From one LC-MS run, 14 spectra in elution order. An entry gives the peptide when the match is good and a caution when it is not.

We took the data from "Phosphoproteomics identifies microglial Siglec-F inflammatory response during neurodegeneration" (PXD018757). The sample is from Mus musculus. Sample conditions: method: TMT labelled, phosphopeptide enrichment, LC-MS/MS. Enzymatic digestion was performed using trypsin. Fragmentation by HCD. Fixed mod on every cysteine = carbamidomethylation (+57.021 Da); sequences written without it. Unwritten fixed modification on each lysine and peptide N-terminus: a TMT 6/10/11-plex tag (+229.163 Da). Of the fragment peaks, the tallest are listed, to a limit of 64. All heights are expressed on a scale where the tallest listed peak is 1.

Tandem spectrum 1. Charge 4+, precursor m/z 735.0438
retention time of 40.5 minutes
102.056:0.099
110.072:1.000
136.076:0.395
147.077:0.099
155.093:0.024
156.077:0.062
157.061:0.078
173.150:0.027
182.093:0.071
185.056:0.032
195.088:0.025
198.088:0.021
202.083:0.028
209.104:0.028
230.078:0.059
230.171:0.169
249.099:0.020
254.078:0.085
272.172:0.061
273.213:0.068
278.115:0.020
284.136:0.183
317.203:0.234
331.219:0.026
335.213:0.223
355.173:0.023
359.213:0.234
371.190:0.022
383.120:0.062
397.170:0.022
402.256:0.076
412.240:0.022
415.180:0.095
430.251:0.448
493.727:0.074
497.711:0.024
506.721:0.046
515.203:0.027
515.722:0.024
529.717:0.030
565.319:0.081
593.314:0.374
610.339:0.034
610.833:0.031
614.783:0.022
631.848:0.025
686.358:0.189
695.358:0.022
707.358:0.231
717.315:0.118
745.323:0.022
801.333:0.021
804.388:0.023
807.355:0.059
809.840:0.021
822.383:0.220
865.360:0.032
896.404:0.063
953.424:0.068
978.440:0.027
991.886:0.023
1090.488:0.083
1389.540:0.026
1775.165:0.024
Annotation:
y1 147.077
y2 284.136
y3 355.173
y4 515.203
y8 896.404
y9 953.424
y10 1090.488
b1 359.213
b2 430.251
b3 593.314
b4 707.358
b5 822.383
b2-H2O 412.240
b7-H2O 978.440
a1 331.219
a2 402.256
a3 565.319
HG internal 195.088
ND-CO internal 202.083
AH internal 209.104
ND internal 230.078
YN internal 278.115
imm(E) 102.056
imm(H) 110.072
imm(Y) 136.076
tag ion 230.171
Call: EAYNDSSDEES[Phospho]SSHHGPGVQCAHQ
Confidence: 0.20
Close rivals: EAYNDSS[Phospho]DEESSSHHGPGVQCAHQ - 0.20; EAYNDS[Phospho]SDEESSSHHGPGVQCAHQ - 0.20; EAYNDSSDEESS[Phospho]SHHGPGVQCAHQ - 0.20

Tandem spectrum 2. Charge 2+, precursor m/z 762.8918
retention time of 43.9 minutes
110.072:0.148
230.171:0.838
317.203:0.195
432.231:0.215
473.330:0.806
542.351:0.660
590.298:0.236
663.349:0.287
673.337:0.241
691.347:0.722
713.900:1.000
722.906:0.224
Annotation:
y2 473.330
b1 317.203
b2 432.231
b4 590.298
b5 691.347
y3-H3PO4 542.351
b5-H2O 673.337
a5 663.349
p-H3PO4++ 713.900
tag ion 230.171
Call: SDASTPPS[Phospho]PK
Confidence: 0.99
Elemental formula: C57[13C]8H108N13[15N]2O24P
Bonds covered: 5 of 9
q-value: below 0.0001

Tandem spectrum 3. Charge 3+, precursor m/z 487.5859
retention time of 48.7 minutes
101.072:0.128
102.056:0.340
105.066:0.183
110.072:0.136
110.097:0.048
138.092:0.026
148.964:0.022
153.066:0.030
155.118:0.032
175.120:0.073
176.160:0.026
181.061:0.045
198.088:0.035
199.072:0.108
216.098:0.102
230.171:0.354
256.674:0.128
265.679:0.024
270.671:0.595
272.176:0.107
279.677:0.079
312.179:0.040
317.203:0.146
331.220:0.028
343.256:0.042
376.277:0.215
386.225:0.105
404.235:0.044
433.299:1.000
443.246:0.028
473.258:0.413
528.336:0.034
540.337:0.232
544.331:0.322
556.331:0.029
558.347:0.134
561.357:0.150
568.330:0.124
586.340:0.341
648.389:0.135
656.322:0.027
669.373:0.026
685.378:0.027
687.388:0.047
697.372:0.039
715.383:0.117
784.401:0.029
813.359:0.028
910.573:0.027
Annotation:
y1 376.277
y2 433.299
y3 561.357
y4 648.389
b1 317.203
b2 404.235
b5 813.359
y3-NH3 544.331
b2-H2O 386.225
b3-H3PO4 473.258
b4-H3PO4 586.340
b5-H3PO4 715.383
SQ-H2O internal 198.088
SQ internal 216.098
imm(Q) 101.072
imm(E) 102.056
tag ion 230.171
Call: SSS[Phospho]LESQGK
Confidence: 0.98
Elemental formula: C52[13C]8H104N13[15N]2O24P
Bonds covered: 6 of 8
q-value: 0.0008

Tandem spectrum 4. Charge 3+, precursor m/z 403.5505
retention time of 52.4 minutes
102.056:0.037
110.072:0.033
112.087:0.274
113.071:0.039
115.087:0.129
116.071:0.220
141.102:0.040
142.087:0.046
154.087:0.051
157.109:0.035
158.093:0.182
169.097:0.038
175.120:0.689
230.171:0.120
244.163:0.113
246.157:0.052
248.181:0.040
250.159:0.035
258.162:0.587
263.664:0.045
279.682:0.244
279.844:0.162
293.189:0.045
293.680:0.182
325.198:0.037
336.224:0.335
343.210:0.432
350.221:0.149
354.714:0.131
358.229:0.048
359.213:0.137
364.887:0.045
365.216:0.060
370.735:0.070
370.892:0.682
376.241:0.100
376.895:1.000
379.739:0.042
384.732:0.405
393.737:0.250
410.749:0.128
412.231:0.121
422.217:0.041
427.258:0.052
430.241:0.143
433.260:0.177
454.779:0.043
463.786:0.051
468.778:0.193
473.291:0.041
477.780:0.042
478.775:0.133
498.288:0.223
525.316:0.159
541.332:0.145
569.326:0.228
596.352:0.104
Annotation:
y1 175.120
y2 246.157
y3 343.210
b1 359.213
b2++ 258.162
b3++ 293.680
b4++ 350.221
y1-H2O 157.109
y1-NH3 158.093
y3-H2O 325.198
y4-H3PO4 412.231
y5-H3PO4 525.316
y6-H3PO4 596.352
b2-NH3 498.288
b3-NH3 569.326
b5-H3PO4++ 384.732
b6-H3PO4++ 433.260
b7-H3PO4++ 468.778
p-H3PO4+++ 370.892
PA-CO internal 141.102
PA internal 169.097
imm(E) 102.056
imm(R-NH3) 112.087
tag ion 230.171
Call: ERALS[Phospho]PAR
Confidence: 0.99
Elemental formula: C45[13C]4H87N15[15N]O17P
Bonds covered: 7 of 7
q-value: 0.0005

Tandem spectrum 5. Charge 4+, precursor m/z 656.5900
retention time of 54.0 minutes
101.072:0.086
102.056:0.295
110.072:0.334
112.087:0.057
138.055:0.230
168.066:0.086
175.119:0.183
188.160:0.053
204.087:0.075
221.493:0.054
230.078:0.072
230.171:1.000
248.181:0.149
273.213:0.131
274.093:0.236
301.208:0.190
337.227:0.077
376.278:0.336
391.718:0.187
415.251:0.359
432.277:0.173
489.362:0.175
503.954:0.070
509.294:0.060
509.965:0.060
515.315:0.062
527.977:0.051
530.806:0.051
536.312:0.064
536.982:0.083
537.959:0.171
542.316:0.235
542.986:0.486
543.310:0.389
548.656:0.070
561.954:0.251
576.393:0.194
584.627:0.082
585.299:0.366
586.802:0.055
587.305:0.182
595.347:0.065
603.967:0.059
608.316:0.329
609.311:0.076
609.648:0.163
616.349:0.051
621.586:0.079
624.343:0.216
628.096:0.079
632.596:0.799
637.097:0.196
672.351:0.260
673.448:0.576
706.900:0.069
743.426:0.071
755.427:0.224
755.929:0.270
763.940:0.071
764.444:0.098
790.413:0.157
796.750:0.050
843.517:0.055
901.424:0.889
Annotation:
y1 376.278
y2 489.362
y3 576.393
y4 673.448
y4++ 337.227
b1 301.208
b2 415.251
b3 543.310
b4 672.351
b7 901.424
y6-H3PO4 843.517
a1 273.213
a3 515.315
GGD internal 230.078
imm(Q) 101.072
imm(E) 102.056
imm(R-NH3) 112.087
tag ion 230.171
Call: ANQEGGDVPGTRRDST[Phospho]PSLK
Confidence: 0.60
Close rivals: ANQEGGDVPGTRRDS[Phospho]TPSLK - 0.25; ANQEGGDVPGT[Phospho]RRDSTPSLK - 0.10

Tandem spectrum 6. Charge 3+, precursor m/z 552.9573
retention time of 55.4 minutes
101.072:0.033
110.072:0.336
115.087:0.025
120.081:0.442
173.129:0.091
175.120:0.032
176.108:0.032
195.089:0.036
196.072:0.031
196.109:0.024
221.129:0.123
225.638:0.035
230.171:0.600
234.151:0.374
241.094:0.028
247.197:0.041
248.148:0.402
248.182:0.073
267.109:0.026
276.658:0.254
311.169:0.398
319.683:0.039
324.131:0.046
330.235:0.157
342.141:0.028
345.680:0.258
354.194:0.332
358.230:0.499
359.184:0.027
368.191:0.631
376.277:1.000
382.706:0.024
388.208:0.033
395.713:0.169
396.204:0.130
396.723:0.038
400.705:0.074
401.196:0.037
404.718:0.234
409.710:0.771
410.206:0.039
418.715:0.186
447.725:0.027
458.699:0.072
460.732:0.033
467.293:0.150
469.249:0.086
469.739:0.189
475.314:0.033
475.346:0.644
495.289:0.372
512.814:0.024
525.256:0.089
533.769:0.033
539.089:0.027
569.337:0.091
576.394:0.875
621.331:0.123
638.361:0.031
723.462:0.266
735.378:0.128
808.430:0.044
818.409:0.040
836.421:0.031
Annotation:
y1 376.277
y2 475.346
y3 576.394
y4 723.462
b1 358.230
b2 495.289
b2++ 248.148
b3++ 276.658
b4-H3PO4 621.331
b4-H3PO4++ 311.169
b5-H3PO4 735.378
b5-H3PO4++ 368.191
b6-H3PO4 836.421
b6-H3PO4++ 418.715
b6-H2O++ 458.699
a1 330.235
a2 467.293
HG internal 195.089
imm(Q) 101.072
imm(H) 110.072
imm(F) 120.081
tag ion 230.171
Call: QHGS[Phospho]NTFTVK
Confidence: 0.99
Elemental formula: C64[13C]8H116N17[15N]2O23P
Bonds covered: 7 of 9
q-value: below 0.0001

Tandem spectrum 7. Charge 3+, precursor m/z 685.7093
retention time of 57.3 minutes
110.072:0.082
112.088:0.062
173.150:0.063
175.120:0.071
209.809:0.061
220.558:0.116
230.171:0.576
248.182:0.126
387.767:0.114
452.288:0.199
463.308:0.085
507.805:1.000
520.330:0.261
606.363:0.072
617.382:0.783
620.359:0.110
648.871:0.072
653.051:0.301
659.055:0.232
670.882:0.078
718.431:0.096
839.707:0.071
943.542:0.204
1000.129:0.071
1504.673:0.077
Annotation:
y2 463.308
y3 520.330
y4 617.382
y5 718.431
y8 943.542
b6-H3PO4++ 507.805
b9-H3PO4++ 620.359
b10-H3PO4++ 670.882
p-H3PO4+++ 653.051
tag ion 230.171
Call: AKGSET[Phospho]PGATPGSK
Confidence: 0.75
Close rivals: AKGS[Phospho]ETPGATPGSK - 0.15

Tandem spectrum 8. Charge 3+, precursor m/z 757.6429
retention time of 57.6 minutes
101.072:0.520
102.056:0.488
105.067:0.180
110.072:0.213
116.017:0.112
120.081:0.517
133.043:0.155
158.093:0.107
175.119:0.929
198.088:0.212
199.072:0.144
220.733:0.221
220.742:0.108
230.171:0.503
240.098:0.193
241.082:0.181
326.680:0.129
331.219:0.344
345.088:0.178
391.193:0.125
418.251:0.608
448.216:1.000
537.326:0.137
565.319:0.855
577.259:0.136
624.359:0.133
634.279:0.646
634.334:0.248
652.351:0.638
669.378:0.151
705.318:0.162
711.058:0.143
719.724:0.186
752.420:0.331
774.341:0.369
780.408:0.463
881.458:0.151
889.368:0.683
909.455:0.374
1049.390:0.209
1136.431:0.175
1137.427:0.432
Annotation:
y1 175.119
y3 391.193
y4 448.216
y5 577.259
y6 634.279
y7 705.318
b1 331.219
b2 418.251
b3 565.319
b4 652.351
b5 780.408
b6 909.455
y1-NH3 158.093
y8-H3PO4 774.341
y9-H3PO4 889.368
y10-H3PO4 1049.390
y11-H3PO4 1136.431
a3 537.326
a4 624.359
a5 752.420
a6 881.458
imm(Q) 101.072
imm(E) 102.056
imm(F) 120.081
imm(C(cam)) 133.043
tag ion 230.171
Call: TSFSQEQSCDS[Phospho]AGEGSER
Confidence: 0.99
Elemental formula: C83[13C]4H137N25[15N]O41PS
Bonds covered: 12 of 17

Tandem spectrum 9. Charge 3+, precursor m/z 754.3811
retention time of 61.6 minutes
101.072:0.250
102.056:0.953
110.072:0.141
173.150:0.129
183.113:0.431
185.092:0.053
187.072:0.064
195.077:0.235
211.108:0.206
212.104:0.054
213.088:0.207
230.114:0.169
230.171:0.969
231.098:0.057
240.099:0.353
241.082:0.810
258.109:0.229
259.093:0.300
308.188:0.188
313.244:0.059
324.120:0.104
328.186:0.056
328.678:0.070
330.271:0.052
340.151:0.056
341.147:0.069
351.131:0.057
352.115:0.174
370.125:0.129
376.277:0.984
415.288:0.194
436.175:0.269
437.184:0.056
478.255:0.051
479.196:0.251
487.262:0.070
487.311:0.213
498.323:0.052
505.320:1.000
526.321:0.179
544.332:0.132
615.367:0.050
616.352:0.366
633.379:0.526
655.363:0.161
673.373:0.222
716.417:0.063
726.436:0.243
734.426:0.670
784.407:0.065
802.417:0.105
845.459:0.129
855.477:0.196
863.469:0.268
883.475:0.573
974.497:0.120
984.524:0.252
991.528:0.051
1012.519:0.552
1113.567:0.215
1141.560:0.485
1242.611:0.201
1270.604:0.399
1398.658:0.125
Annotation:
y1 376.277
y2 505.320
y3 633.379
y9 1398.658
b4 716.417
b5 863.469
y2-H2O 487.311
y3-H2O 615.367
y3-NH3 616.352
y3-H2O++ 308.188
b5-H2O 845.459
b6-H2O 974.497
imm(Q) 101.072
imm(E) 102.056
tag ion 230.171
Call: LLEMM[Oxidation]EEVQS[Phospho]LQEK
Confidence: 0.85
Close rivals: LLEM[Oxidation]MEEVQS[Phospho]LQEK - 0.05
Elemental formula: C88[13C]8H164N19[15N]2O34PS2
Bonds covered: 5 of 13
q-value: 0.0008

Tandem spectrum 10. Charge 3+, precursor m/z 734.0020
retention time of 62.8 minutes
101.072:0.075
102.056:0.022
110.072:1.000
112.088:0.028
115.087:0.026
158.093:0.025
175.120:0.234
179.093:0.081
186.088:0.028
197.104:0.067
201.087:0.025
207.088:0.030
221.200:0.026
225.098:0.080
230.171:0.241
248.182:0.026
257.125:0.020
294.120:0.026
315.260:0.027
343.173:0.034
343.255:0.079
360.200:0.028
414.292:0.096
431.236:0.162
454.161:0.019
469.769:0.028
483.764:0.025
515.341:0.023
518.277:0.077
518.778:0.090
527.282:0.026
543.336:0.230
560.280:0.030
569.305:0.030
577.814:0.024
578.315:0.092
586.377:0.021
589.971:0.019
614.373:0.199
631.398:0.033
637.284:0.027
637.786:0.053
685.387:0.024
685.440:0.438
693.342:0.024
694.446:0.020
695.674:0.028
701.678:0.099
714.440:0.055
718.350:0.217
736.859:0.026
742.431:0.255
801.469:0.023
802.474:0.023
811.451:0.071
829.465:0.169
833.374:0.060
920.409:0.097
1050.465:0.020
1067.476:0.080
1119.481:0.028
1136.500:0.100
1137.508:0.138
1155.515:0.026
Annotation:
y1 175.120
y3 360.200
y4 431.236
y5 560.280
y7 718.350
y8 833.374
y9 920.409
y10 1067.476
b1 343.255
b2 414.292
b3 543.336
b4 614.373
b5 742.431
b6 829.465
b7++ 483.764
y1-NH3 158.093
y3-NH3 343.173
y11-H3PO4 1136.500
y12-H3PO4++ 637.284
b6-H2O 811.451
b8-H3PO4++ 518.277
a1 315.260
a3 515.341
a4 586.377
a5 714.440
a6 801.469
GQ internal 186.088
SH-CO internal 197.104
AE internal 201.087
SH-H2O internal 207.088
SH internal 225.098
AGQ internal 257.125
imm(Q) 101.072
imm(E) 102.056
imm(H) 110.072
imm(R-NH3) 112.088
tag ion 230.171
b8-H3PO4++ isotope 518.778
a6 isotope 802.474
y11-H3PO4 isotope 1137.508
Call: LAEAQSHS[Phospho]FSDSAEAGQR
Confidence: 0.99
Elemental formula: C85[13C]4H140N26[15N]O36P
Bonds covered: 15 of 17
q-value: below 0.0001

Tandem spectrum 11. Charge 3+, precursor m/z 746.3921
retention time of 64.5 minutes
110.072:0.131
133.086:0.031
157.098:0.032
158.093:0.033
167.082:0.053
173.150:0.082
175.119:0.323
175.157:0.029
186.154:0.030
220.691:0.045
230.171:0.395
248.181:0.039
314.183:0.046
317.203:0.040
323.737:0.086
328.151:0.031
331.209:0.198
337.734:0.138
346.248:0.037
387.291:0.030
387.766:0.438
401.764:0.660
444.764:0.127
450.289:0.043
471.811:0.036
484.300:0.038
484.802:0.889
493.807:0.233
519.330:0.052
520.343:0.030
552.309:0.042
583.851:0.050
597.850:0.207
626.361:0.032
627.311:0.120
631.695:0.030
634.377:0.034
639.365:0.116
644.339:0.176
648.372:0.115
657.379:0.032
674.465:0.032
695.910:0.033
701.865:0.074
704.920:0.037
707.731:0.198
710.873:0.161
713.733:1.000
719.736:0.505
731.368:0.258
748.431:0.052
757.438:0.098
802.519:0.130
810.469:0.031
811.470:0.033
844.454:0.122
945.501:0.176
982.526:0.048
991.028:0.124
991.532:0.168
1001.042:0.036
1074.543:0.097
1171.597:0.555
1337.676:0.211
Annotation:
y1 175.119
y3 331.209
y6 644.339
y7 731.368
y8 844.454
y9 945.501
y10 1074.543
y11 1171.597
b1 317.203
b2 674.465
b2++ 337.734
b3 802.519
b3++ 401.764
b4++ 450.289
y1-NH3 158.093
y3-NH3 314.183
y6-NH3 627.311
y13-H3PO4 1337.676
b5-H3PO4++ 484.802
b7-H3PO4++ 597.850
b8-H3PO4++ 648.372
b9-H3PO4++ 704.920
b10-H3PO4++ 748.431
p-H3PO4+++ 713.733
GV internal 157.098
PET internal 328.151
tag ion 230.171
Call: SKQPS[Phospho]PETISPSEGVR
Confidence: 0.99
Elemental formula: C87[13C]8H160N23[15N]2O34P
Bonds covered: 12 of 15
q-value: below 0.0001

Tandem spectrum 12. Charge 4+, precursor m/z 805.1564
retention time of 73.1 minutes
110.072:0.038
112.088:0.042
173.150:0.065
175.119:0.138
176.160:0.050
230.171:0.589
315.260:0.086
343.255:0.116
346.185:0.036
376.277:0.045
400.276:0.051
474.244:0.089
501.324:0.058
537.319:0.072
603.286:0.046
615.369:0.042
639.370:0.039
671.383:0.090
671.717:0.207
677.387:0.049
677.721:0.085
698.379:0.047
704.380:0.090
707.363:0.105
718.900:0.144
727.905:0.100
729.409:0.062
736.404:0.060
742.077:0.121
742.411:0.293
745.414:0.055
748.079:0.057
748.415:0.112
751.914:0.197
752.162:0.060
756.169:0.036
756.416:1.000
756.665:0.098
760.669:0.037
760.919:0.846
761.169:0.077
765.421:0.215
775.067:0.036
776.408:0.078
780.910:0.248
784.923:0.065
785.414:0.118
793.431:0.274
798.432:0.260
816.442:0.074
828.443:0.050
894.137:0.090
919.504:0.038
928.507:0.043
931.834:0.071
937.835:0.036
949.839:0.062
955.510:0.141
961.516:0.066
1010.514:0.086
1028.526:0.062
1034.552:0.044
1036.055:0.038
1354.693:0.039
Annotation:
y1 175.119
y3 346.185
y4 474.244
y5 603.286
y7++ 537.319
y12++ 793.431
b1 343.255
b2 400.276
b3 501.324
b5 615.369
b7 729.409
y12-NH3++ 784.923
b8-H3PO4 798.432
b10-H3PO4 1010.514
a1 315.260
imm(R-NH3) 112.088
tag ion 230.171
Call: LGTGGGGS[Phospho]PDKS[Phospho]PSAQELKEQGNR
Confidence: 0.55
Close rivals: LGTGGGGSPDKS[Phospho]PS[Phospho]AQELKEQGNR - 0.40

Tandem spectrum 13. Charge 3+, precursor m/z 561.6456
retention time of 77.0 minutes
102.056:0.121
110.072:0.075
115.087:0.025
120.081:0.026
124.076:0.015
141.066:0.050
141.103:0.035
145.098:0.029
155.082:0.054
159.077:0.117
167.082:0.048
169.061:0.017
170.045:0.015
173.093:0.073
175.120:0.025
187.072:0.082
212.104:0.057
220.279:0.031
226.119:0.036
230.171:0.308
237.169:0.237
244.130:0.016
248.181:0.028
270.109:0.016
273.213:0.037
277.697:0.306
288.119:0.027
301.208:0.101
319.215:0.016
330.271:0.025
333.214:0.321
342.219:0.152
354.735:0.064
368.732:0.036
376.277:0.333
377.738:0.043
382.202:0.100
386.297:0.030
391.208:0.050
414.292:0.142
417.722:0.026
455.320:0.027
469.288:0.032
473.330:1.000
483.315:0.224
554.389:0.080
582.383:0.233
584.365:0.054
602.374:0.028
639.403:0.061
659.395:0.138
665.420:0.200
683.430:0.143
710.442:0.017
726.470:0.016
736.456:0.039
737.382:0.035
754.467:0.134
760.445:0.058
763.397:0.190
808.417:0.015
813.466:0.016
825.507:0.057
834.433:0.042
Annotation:
y1 376.277
y2 473.330
y2++ 237.169
y3 602.374
y4 659.395
y5 760.445
b1 301.208
b2 414.292
y2-H2O 455.320
y3-H2O 584.365
y6-H2O 813.466
b3-H3PO4 483.315
b4-H3PO4 582.383
b5-H3PO4 683.430
b5-H2O 763.397
b6-H3PO4 754.467
b6-H2O 834.433
b7-H3PO4 825.507
a1 273.213
a2 386.297
TG-H2O internal 141.066
TA-CO internal 145.098
TA-H2O internal 155.082
TG internal 159.077
GE-H2O internal 169.061
TA internal 173.093
GE internal 187.072
TAA-H2O internal 226.119
TAA internal 244.130
TGE-H2O internal 270.109
TGE internal 288.119
imm(E) 102.056
tag ion 230.171
Call: ALS[Phospho]VTAATGEPK
Confidence: 0.99
Elemental formula: C65[13C]8H126N15[15N]2O25P
Bonds covered: 7 of 11
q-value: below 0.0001

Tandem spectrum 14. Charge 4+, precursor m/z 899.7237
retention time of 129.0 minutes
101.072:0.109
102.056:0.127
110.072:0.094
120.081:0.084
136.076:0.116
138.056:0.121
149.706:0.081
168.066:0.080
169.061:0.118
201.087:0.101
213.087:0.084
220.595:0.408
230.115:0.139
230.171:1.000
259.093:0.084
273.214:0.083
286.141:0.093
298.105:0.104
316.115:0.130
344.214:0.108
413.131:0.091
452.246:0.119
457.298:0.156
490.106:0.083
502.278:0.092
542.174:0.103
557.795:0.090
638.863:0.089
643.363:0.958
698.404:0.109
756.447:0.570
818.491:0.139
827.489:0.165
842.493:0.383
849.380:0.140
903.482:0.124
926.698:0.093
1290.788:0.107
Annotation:
b1 344.214
b2 457.298
b4 643.363
b5 756.447
b6 903.482
y6-H3PO4 842.493
GVE internal 286.141
PENK internal 698.404
imm(Q) 101.072
imm(E) 102.056
tag ion 230.171
Call: NIADLM[Oxidation]TQAGVEELDPENKIPT[Phospho]AQKS
Confidence: 0.30
Close rivals: NIADLM[Oxidation]TQAGVEELDPENKIPTAQKS[Phospho] - 0.15; NIADLM[Oxidation]T[Phospho]QAGVEELDPENKIPTAQKS - 0.15